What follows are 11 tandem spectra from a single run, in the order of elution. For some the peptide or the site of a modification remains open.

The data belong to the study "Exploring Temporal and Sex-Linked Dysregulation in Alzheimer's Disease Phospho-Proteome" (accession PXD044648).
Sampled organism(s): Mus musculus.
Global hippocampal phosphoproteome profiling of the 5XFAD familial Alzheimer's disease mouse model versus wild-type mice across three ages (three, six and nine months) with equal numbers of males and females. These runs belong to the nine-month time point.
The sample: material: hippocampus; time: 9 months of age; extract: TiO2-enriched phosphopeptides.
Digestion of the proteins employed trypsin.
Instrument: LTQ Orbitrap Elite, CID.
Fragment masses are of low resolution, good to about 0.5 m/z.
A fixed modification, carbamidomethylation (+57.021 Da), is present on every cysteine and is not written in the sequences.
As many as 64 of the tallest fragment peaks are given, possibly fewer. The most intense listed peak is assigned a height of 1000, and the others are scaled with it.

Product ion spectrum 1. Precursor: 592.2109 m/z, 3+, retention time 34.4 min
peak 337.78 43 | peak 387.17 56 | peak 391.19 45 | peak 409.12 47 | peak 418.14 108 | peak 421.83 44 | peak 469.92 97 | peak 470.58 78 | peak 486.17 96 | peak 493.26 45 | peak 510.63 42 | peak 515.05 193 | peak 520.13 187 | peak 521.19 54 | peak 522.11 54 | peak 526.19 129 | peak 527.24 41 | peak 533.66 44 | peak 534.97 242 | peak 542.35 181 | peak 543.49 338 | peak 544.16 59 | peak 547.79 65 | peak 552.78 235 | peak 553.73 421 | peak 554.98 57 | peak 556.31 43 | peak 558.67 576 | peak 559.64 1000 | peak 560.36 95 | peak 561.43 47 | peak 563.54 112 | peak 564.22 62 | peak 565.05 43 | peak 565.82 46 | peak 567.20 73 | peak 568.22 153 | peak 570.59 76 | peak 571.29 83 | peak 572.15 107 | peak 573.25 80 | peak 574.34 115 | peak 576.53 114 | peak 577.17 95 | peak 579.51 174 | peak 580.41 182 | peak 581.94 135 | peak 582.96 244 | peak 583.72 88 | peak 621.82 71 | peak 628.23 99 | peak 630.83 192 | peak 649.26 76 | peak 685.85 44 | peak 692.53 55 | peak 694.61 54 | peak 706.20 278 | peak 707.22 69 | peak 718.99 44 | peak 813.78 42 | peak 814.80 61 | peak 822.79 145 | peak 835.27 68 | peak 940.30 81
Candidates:
- GEAEQS[+79.9663]EEEGEEEDK (prob. 0.99)
What each peak is:
m/z 559.64: precursor-H3PO4+++
m/z 706.20: y6
m/z 534.97: b9++
m/z 515.05: b5
m/z 630.83: y10++
m/z 520.13: y4
m/z 581.94: y10-H3PO4++
m/z 526.19: b9-H2O++
m/z 563.54: b10++
m/z 418.14: y7++
m/z 628.23: b11++
m/z 486.17: b9-H3PO4++
m/z 940.30: b8
m/z 470.58: b8++
m/z 649.26: y5
m/z 707.22: y6 M+1
m/z 835.27: y7
m/z 814.80: b14++
m/z 387.17: b4
m/z 521.19: y4 M+1
m/z 391.19: y3
m/z 421.83: b8-H3PO4++

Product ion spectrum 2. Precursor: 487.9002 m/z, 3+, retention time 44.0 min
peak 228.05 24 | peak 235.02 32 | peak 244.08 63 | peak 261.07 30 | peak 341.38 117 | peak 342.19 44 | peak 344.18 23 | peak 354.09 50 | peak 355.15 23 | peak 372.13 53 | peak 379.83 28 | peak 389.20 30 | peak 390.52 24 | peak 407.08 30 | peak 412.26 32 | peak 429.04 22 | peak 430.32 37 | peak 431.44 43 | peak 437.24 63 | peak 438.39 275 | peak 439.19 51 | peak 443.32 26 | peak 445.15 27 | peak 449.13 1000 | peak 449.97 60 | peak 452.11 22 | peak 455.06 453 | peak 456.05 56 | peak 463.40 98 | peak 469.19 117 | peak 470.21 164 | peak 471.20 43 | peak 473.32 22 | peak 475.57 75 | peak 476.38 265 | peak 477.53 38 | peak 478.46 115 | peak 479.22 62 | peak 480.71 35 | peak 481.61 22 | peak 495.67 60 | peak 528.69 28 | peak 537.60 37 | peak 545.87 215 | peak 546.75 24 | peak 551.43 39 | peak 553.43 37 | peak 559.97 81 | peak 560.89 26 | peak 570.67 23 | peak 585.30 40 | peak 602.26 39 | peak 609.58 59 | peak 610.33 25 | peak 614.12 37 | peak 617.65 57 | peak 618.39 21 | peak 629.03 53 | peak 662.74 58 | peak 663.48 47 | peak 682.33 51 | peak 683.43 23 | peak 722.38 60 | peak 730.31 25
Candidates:
- HPHPGSS[+79.9663]PEVLPK (prob. 0.70)
- HPHPGS[+79.9663]SPEVLPK (prob. 0.30)
What each peak is under the best match:
m/z 545.87: y10++
m/z 341.38: y6++ or b7-H3PO4++
m/z 469.19: b4
m/z 244.08: y2
m/z 372.13: b3
m/z 585.30: y5

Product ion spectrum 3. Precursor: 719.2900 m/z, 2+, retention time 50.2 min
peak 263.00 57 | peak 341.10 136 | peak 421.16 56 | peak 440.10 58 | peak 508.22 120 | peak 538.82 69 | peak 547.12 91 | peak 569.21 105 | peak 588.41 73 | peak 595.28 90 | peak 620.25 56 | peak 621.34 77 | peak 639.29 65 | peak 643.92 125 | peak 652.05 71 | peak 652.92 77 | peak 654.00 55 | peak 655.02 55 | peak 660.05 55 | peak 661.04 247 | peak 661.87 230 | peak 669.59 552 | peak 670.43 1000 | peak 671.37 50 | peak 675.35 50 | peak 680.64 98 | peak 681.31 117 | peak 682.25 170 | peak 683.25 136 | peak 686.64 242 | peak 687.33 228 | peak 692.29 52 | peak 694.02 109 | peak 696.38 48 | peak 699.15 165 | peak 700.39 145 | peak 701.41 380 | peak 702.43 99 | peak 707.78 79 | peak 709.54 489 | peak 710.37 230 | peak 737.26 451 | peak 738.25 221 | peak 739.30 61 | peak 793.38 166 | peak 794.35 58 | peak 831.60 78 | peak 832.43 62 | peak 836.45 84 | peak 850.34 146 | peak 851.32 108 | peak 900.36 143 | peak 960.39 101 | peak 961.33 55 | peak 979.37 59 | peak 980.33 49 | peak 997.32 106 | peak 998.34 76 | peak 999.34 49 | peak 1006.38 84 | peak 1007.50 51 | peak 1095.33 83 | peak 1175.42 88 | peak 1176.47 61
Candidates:
- DM[+15.9949]SQS[+79.9663]PTSSFVR (prob. 0.95)
What each peak is:
m/z 670.43: precursor-H3PO4++
m/z 793.38: y7
m/z 508.22: y4
m/z 960.39: y8
m/z 547.12: b5-H3PO4
m/z 595.28: y5
m/z 1175.42: y10
m/z 588.41: y10++
m/z 1176.47: y10 M+1
m/z 794.35: y7 M+1
m/z 263.00: b2
m/z 421.16: y3
m/z 961.33: y8 M+1
m/z 696.38: y6

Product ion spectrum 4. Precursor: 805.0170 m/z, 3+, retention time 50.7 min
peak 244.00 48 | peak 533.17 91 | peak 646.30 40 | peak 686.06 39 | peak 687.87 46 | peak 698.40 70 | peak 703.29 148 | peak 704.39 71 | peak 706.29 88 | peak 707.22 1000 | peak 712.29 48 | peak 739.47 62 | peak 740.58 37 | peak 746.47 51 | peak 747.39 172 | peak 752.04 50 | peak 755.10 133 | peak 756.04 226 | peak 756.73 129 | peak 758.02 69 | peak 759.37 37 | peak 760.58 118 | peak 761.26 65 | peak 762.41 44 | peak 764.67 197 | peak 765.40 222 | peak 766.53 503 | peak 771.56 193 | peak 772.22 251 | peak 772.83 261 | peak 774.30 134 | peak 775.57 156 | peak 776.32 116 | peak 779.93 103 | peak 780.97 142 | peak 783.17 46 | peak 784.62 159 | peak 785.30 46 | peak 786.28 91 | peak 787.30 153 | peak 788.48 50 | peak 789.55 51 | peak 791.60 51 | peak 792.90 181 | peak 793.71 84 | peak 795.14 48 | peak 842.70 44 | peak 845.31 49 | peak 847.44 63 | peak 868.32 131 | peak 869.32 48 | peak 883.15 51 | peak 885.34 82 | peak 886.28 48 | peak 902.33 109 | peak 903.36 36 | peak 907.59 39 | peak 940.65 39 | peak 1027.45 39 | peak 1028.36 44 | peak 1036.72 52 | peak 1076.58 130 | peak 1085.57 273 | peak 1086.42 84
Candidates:
- QKEDVEGVGTS[+79.9663]DGEGAAGLSSDPK (prob. 0.65)
- QKEDVEGVGT[+79.9663]SDGEGAAGLSSDPK (prob. 0.30)
What each peak is under the best match:
m/z 707.22: b14-H3PO4++
m/z 1085.57: b22++
m/z 764.67: y16++
m/z 771.56: b16-H3PO4++
m/z 747.39: b14-H2O++
m/z 784.62: b15++
m/z 703.29: y7
m/z 774.30: y8
m/z 868.32: b8-NH3
m/z 1076.58: b22-H2O++
m/z 902.33: y10
m/z 786.28: b7
m/z 533.17: y5
m/z 885.34: b8
m/z 704.39: y7 M+1
m/z 1036.72: b22-H3PO4++
m/z 845.31: y9
m/z 244.00: y2
m/z 869.32: b8-NH3 M+1
m/z 886.28: b8 M+1
m/z 712.29: b6-NH3
m/z 842.70: y18++
m/z 646.30: y6
m/z 903.36: y10 M+1

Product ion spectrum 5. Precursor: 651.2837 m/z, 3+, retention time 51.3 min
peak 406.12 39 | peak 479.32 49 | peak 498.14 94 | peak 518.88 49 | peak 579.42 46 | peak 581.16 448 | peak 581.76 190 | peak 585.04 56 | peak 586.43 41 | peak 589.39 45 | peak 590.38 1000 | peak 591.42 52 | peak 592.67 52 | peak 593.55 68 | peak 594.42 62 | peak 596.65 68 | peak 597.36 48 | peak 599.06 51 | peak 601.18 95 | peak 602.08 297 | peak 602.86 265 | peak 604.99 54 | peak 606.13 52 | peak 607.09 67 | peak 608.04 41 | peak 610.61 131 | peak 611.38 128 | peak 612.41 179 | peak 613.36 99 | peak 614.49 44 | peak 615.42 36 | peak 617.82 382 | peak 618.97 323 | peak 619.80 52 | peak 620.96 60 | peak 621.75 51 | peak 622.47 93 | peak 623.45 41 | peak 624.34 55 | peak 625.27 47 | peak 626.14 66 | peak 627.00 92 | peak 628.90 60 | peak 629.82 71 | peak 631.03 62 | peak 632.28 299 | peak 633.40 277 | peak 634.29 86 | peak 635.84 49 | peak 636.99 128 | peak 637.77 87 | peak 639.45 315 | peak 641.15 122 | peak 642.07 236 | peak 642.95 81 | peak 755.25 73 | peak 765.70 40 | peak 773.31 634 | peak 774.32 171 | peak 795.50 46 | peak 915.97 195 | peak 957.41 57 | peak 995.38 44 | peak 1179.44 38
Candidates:
- M[+15.9949]GPSSSPIPSPS[+79.9663]PSPTDSK (prob. 0.40)
- M[+15.9949]GPSSSPIPSPSPS[+79.9663]PTDSK (prob. 0.15)
- another sequence or form (prob. 0.45)
What each peak is under the best match:
m/z 590.38: y11++
m/z 773.31: b8
m/z 632.28: a7
m/z 774.32: b8 M+1
m/z 498.14: y9++
m/z 957.41: b10
m/z 479.32: b10++
m/z 995.38: y9
m/z 1179.44: y11

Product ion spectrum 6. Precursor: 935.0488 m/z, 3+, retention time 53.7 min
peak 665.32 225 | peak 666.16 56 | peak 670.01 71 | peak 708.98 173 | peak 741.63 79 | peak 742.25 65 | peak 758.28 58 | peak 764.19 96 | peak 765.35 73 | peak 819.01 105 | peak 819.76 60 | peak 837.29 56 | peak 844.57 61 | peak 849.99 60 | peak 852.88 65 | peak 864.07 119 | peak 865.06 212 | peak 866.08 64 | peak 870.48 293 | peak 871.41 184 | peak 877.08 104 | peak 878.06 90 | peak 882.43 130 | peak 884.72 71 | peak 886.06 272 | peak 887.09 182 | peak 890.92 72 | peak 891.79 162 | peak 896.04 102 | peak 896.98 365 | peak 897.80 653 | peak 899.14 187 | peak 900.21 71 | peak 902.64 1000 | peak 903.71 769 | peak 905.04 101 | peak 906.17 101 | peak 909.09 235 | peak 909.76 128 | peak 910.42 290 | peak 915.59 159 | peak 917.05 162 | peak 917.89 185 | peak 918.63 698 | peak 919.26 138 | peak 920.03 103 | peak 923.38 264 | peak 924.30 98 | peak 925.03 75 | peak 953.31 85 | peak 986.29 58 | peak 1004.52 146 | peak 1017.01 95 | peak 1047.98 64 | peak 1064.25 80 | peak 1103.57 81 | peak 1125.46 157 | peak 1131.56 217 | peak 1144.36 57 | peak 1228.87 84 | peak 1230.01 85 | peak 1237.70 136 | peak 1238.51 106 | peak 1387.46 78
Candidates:
- SLEPESQQSSAENSPSDGES[+79.9663]SQTWR (prob. 0.30)
- SLEPESQQSSAENSPSDGESSQT[+79.9663]WR (prob. 0.20)
- SLEPESQQSSAENSPSDGESS[+79.9663]QTWR (prob. 0.20)
- SLEPESQQSSAENS[+79.9663]PSDGESSQTWR (prob. 0.10)
- another sequence or form (prob. 0.20)
What each peak is under the best match:
m/z 902.64: precursor-H3PO4+++
m/z 665.32: y11++
m/z 708.98: y12++
m/z 1237.70: y22++
m/z 882.43: b8-NH3
m/z 909.76: y16++
m/z 1017.01: y18++
m/z 953.31: y17++
m/z 1387.46: b13
m/z 986.29: b9
m/z 1144.36: b11

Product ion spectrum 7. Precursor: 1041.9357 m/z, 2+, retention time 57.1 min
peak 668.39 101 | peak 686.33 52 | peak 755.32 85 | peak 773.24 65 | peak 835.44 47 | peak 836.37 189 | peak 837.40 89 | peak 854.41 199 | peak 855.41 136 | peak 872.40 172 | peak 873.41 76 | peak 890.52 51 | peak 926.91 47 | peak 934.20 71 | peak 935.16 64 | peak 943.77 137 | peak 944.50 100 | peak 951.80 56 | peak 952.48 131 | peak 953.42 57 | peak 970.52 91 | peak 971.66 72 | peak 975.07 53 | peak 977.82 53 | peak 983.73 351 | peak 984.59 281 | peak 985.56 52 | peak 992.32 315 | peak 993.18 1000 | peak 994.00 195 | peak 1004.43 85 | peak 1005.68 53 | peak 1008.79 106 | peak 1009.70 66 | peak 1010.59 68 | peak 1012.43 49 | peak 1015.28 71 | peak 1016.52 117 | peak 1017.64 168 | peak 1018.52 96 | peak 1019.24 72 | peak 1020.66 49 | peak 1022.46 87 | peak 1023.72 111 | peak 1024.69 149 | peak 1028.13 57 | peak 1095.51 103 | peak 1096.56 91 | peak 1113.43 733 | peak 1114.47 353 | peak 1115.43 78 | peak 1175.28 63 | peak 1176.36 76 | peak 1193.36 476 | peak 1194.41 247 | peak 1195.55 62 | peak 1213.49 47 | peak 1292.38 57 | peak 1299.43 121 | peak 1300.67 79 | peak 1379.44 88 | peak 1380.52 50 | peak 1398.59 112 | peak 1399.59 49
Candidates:
- TSSES[+79.9663]IVSVPASSTSGS[+79.9663]PSR (prob. 0.15)
- T[+79.9663]SSESIVSVPASSTSGS[+79.9663]PSR (prob. 0.10)
- TS[+79.9663]SESIVSVPASSTSGS[+79.9663]PSR (prob. 0.10)
- TSS[+79.9663]ESIVSVPASSTSGS[+79.9663]PSR (prob. 0.05)
- another sequence or form (prob. 0.60)
What each peak is under the best match:
m/z 993.18: precursor-H3PO4++
m/z 1113.43: y11
m/z 1114.47: y11 M+1
m/z 872.40: b9-H3PO4
m/z 952.48: b9-H2O
m/z 1299.43: y13
m/z 1016.52: y10
m/z 1398.59: y14
m/z 1095.51: y11-H2O
m/z 970.52: b9
m/z 873.41: b9-H3PO4 M+1
m/z 971.66: b9 M+1
m/z 773.24: b8-H3PO4
m/z 953.42: b9-H2O M+1
m/z 686.33: b7-H3PO4
m/z 1399.59: y14 M+1

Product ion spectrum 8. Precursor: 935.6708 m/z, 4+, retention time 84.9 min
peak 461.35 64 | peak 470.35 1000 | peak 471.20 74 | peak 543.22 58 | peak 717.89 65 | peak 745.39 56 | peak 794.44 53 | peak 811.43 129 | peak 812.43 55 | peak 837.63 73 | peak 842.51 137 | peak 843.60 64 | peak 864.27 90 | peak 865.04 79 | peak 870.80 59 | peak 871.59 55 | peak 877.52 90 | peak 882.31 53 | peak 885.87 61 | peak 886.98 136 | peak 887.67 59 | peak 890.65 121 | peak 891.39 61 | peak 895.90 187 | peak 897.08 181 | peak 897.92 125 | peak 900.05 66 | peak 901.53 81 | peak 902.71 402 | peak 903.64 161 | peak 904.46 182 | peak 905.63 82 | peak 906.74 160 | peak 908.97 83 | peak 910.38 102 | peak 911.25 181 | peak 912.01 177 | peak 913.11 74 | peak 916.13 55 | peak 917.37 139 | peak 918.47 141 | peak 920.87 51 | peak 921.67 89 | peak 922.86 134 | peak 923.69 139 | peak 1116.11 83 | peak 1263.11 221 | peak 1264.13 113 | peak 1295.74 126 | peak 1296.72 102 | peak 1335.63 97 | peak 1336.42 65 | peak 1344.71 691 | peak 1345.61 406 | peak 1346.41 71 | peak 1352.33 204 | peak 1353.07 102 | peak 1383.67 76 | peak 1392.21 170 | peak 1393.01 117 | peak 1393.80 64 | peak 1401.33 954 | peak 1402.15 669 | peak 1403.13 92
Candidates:
- GHDLS[+79.9663]PLASDILTNTSGSM[+15.9949]DEGDDYLPPTTPAVEK (prob. 0.30)
- GHDLSPLASDILTNTS[+79.9663]GSM[+15.9949]DEGDDYLPPTTPAVEK (prob. 0.05)
- GHDLSPLASDILTNTSGS[+79.9663]M[+15.9949]DEGDDYLPPTTPAVEK (prob. 0.05)
- GHDLSPLAS[+79.9663]DILTNTSGSM[+15.9949]DEGDDYLPPTTPAVEK (prob. 0.05)
- another sequence or form (prob. 0.55)
What each peak is under the best match:
m/z 470.35: y9++
m/z 1401.33: b26++
m/z 1344.71: b25++
m/z 1263.11: b24++
m/z 1352.33: b26-H3PO4++
m/z 911.25: precursor-H3PO4++++
m/z 842.51: y8
m/z 1295.74: b25-H3PO4++
m/z 1335.63: b25-H2O++
m/z 843.60: y8 M+1
m/z 543.22: y5
m/z 745.39: y7

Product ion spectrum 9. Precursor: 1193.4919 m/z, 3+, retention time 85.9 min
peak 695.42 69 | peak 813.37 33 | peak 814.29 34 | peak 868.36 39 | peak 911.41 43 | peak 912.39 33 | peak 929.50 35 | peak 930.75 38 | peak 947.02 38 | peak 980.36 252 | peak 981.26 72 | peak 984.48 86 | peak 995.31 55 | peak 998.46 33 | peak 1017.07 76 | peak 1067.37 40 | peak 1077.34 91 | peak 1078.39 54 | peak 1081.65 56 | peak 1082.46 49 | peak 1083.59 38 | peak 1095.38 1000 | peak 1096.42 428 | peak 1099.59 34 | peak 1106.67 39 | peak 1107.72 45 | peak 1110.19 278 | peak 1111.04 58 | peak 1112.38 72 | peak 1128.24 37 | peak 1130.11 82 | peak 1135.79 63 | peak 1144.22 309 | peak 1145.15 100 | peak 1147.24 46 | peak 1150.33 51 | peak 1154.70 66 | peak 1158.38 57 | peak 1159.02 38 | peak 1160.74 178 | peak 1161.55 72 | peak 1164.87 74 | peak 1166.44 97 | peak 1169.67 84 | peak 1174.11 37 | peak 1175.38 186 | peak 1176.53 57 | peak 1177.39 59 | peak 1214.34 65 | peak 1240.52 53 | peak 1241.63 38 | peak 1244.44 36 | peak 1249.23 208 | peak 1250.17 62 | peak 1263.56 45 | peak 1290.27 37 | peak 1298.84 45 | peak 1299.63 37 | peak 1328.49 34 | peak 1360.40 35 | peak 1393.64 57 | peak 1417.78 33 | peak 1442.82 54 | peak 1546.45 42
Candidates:
- QQES[+79.9663]DDSLVDYGEGGEGQFNEDGSFIGQYTVK (prob. 0.45)
- QQESDDS[+79.9663]LVDYGEGGEGQFNEDGSFIGQYTVK (prob. 0.45)
What each peak is under the best match:
m/z 1110.19: y21++
m/z 1249.23: y23++
m/z 1160.74: precursor-H3PO4+++
m/z 984.48: b9-H3PO4
m/z 1017.07: y19++
m/z 695.42: y6
m/z 1393.64: b26-H3PO4++
m/z 1263.56: b24-H3PO4++
m/z 1546.45: b13
m/z 1360.40: b11

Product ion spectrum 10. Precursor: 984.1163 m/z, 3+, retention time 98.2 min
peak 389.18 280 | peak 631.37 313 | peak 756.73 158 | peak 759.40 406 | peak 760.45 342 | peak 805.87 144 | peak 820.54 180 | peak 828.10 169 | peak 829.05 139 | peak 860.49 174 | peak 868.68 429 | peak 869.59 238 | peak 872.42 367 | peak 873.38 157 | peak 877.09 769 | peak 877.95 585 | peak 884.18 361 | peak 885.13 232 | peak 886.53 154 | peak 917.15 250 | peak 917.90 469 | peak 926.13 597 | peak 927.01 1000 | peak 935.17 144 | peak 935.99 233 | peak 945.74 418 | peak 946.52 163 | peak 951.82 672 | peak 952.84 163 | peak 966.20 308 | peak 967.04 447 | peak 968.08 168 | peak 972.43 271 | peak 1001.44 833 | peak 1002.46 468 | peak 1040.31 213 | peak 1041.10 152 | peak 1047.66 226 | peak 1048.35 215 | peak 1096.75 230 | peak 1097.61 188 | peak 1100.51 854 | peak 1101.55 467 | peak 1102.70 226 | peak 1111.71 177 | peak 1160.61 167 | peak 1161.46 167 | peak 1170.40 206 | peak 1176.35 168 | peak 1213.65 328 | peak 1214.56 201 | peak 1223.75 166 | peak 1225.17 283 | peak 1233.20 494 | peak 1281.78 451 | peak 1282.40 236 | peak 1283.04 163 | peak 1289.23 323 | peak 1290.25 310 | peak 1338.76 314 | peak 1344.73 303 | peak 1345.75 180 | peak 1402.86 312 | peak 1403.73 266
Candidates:
- RLSNGS[+79.9663]IDS[+79.9663]TDDTSQIVELQELLEK (prob. 0.10)
- RLSNGS[+79.9663]IDSTDDTS[+79.9663]QIVELQELLEK (prob. 0.10)
- RLS[+79.9663]NGSIDS[+79.9663]TDDTSQIVELQELLEK (prob. 0.10)
- RLSNGSIDS[+79.9663]TDDTS[+79.9663]QIVELQELLEK (prob. 0.10)
- another sequence or form (prob. 0.60)
What each peak is under the best match:
m/z 1100.51: y9
m/z 1001.44: y8
m/z 877.09: b16-H3PO4++
m/z 951.82: precursor-H3PO4+++
m/z 926.13: b16++
m/z 1002.46: y8 M+1
m/z 1101.55: y9 M+1
m/z 1281.78: b22++
m/z 759.40: y6
m/z 872.42: y7
m/z 1213.65: y10
m/z 1289.23: b23-H3PO4++
m/z 631.37: y5
m/z 1402.86: b24++
m/z 1225.17: b21++
m/z 389.18: y3
m/z 1096.75: b19++
m/z 1047.66: b19-H3PO4++
m/z 1040.31: b18++
m/z 1214.56: y10 M+1
m/z 820.54: b15-H3PO4++
m/z 1111.71: b20-H3PO4++
m/z 860.49: b15-H2O++
m/z 1160.61: b20++
m/z 873.38: y7 M+1

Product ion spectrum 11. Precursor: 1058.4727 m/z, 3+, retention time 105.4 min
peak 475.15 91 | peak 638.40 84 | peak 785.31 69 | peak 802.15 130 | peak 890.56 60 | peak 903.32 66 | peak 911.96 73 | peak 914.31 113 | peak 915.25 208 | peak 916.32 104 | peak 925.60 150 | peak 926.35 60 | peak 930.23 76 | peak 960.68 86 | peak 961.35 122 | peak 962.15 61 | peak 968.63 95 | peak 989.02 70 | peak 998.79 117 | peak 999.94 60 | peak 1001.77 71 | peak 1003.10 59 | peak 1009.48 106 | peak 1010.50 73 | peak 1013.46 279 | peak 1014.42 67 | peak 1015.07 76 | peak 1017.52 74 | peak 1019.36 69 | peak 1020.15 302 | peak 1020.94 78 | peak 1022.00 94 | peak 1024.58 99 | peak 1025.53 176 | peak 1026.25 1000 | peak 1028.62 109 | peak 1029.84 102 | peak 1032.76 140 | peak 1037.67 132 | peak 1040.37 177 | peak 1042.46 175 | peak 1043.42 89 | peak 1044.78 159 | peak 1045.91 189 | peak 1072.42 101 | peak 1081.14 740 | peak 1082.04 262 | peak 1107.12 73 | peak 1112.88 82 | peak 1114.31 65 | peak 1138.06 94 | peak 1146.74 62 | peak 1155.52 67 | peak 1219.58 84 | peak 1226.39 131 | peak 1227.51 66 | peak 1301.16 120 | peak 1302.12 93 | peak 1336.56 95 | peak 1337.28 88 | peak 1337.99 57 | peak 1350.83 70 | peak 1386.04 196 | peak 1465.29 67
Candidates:
- [+42.0106]-SES[+79.9663]EDDDIPQLSSHTLAALQEFYAEQK (prob. 0.55)
- [+42.0106]-S[+79.9663]ESEDDDIPQLSSHTLAALQEFYAEQK (prob. 0.35)
What each peak is under the best match:
m/z 1026.25: precursor-H3PO4+++
m/z 1081.14: y19++
m/z 915.25: b8-H3PO4
m/z 1386.04: b24++
m/z 1042.46: y8
m/z 925.60: b17-H3PO4++
m/z 1032.76: y18++
m/z 1226.39: y10
m/z 802.15: b7-H3PO4
m/z 1301.16: b23-H3PO4++ or y23-H2O++
m/z 914.31: y7
m/z 916.32: b8-H3PO4 M+1
m/z 1336.56: b24-H3PO4++
m/z 968.63: y17++
m/z 1138.06: y20++
m/z 475.15: y4
m/z 1043.42: y8 M+1
m/z 1219.58: b22-H3PO4++
m/z 638.40: y5
m/z 1017.52: b19-H3PO4++
m/z 911.96: y16++
m/z 1465.29: b26-H3PO4++
m/z 1155.52: y9
m/z 1227.51: y10 M+1